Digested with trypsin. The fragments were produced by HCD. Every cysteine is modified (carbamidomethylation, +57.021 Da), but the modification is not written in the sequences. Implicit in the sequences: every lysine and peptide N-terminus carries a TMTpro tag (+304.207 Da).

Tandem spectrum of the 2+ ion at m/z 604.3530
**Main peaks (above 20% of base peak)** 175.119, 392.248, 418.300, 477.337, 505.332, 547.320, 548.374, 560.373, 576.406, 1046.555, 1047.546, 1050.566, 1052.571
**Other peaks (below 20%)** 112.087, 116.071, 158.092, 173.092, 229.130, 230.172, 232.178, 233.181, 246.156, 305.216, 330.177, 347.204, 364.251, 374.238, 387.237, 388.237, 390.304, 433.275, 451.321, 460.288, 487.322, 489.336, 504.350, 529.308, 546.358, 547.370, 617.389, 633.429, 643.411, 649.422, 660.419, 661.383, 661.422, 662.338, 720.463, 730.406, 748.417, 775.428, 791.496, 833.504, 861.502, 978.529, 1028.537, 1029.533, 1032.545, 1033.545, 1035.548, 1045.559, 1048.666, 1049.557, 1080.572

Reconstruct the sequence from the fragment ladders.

The 2+ precursor at m/z 604.3530 corresponds to a neutral mass of 1206.691 Da.

y series, reading in from the C-terminus, initial value water plus a proton (19.018):
y1 175.119: +156.101 = R
y2 246.156: +71.037 = A
y3 347.204: +101.048 = T
y4 460.288: +113.084 = L/I
y5 547.320: +87.032 = S
y7 775.428: +228.108 = possibly D + L/I, or E + V, or M + P
Last y ion to whole peptide (MH+): 432.27 = Q with the terminal +304.21

Take a proton (1.007) as the start and read the b series from the N-terminus:
b1 433.275: +432.268 = Q with the terminal +304.21
b2 546.358: +113.083 = L/I
b3 661.383: +115.025 = D
b4 748.417: +87.034 = S
b5 861.502: +113.085 = L/I
The gap from the last b ion to the whole peptide (MH+, less water) is 328.19, which corresponds to a stretch that the mass alone does not identify

Peptide matched to the spectrum: QLDSLTAR, computed mass 1206.689 Da. Caveat: nothing in these steps tells L from I.

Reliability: almost certain
Fragment annotation:
- y1, 175.119
- y2, 246.156
- y3, 347.204
- y4, 460.288
- y5, 547.320
- y7, 775.428
- b1, 433.275
- b2, 546.358
- b3, 661.383
- b4, 748.417
- b5, 861.502
- y1-NH3, 158.092
- y2-NH3, 229.130
- y3-NH3, 330.177
- y5-H2O, 529.308
- b4-H2O, 730.406
- a5, 833.504
- imm R-NH3, 112.087
- cleaved tag, 305.216